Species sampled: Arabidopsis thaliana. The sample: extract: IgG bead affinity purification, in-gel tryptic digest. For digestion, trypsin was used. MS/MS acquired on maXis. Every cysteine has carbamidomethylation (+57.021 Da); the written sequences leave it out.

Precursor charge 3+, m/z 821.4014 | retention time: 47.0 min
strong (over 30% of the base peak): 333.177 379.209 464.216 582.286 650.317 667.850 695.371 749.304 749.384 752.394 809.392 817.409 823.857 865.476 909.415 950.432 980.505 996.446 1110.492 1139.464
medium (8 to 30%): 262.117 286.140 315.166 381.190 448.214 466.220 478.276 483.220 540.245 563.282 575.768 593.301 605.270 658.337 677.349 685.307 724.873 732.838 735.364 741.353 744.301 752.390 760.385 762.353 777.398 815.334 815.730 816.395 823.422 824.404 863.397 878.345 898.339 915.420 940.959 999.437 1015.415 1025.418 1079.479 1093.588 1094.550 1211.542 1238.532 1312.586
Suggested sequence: PVGNDVIGIDLGTTNSCVSVMEGK
ID confidence: high
Calculated monoisotopic mass: 2461.1829 Da
Precursor error: -0.2 ppm
Backbone bonds with an ion: 17 of 23
Measured neutral mass: 2461.182 Da
Order not fixed by the main ion series: P1-D5, E22-K24
Fragment assignments: y(3) at 333.177 | y(4) at 464.216 | y(5) at 563.282 | y(6) at 650.317 | y(7) at 749.384 | y(8) at 909.415 | y(9) at 996.446 | y(10) at 1110.492 | y(11) at 1211.542 | y(12) at 1312.586 | y(13)++ at 685.307 | y(18)++ at 940.959 | b(5) at 483.220 | b(6) at 582.286 | b(7) at 695.371 | b(8) at 752.394 | b(9) at 865.476 | b(10) at 980.505 | b(11) at 1093.588 | y(3)-H2O at 315.166 | y(14)-H2O++ at 732.838 | b(8)-NH3 at 735.364 | parent-NH3+++ at 815.730 | internal GID at 286.140